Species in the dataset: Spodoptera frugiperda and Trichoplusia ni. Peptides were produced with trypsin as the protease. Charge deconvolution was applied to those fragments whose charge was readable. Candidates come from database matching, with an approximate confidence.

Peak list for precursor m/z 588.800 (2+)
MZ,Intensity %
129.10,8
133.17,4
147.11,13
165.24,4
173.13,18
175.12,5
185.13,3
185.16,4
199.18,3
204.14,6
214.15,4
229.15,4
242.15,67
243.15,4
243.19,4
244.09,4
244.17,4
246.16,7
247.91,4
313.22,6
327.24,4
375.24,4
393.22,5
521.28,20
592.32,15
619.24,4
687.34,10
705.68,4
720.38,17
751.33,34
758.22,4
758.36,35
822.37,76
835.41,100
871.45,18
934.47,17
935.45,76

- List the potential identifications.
  AGILADDM[+15.9949]GLGK (confidence 99%)

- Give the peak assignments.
  147.11 -> y1 | 204.14 -> y2 | 521.28 -> y5 | 751.33 -> y7 | 822.37 -> y8 | 935.45 -> y9 | 242.15 -> b3 | 129.10 -> y1-H2O | 871.45 -> y9-CH4SO | 214.15 -> a3 | 185.13 -> LA internal